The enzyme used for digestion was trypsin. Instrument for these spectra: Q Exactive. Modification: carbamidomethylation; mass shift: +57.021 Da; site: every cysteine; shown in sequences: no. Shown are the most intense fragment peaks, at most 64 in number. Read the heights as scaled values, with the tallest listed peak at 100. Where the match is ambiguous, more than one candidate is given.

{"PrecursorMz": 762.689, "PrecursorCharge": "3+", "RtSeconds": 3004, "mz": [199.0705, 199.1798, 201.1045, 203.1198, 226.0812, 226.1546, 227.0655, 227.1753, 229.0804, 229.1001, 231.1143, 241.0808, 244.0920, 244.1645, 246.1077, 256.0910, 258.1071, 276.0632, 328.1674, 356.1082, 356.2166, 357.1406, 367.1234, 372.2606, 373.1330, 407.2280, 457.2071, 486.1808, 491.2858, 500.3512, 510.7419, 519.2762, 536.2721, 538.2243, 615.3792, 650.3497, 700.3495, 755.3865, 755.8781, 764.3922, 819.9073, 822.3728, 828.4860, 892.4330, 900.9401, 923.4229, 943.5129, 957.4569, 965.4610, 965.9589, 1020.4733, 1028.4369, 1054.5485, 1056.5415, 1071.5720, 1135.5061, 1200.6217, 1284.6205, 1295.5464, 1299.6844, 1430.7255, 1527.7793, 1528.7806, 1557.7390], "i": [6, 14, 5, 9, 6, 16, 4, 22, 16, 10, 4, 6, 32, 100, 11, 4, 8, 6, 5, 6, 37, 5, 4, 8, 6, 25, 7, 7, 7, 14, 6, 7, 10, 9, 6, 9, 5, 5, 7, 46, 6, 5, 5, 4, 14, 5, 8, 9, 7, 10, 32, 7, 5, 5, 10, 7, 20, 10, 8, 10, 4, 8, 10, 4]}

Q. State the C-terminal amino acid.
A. Lysine (K)

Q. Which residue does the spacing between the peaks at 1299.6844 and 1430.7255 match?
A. Gap: 131.0411 | Match: methionine (M) | Residue mass: 131.0405

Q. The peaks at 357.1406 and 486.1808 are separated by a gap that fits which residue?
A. A difference of 129.0402 is observed; it matches glutamate (E), residue mass 129.0426.

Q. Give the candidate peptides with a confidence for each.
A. [+42.0106]-ADQEGSEPMVEQDNVDKKPK
Estimated confidence: 99%

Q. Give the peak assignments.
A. 201.1045 (internal-PM-CO); 203.1198 (internal-MV-CO); 226.1546 (y2-H2O); 229.0804 (b2); 229.1001 (internal-PM); 231.1143 (internal-MV); 244.0920 (internal-DQ); 244.1645 (y2); 258.1071 (internal-QE); 328.1674 (internal-PMV); 357.1406 (b3); 372.2606 (y3); 373.1330 (internal-DQE); 457.2071 (internal-EPMV); 486.1808 (b4); 500.3512 (y4); 615.3792 (y5); 650.3497 (y11++); 755.3865 (y13-H2O++); 755.8781 (y13-NH3++); 764.3922 (y13++); 819.9073 (y14-H2O++); 828.4860 (y7); 892.4330 (y16-NH3++); 900.9401 (y16++); 943.5129 (y8); 965.4610 (y17++); 965.9589 (y17++ M+1); 1020.4733 (y18-H2O++); 1054.5485 (y9-NH3); 1071.5720 (y9); 1200.6217 (y10); 1299.6844 (y11); 1430.7255 (y12); 1527.7793 (y13); 1528.7806 (y13 M+1)

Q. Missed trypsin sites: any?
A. 1, located after K17.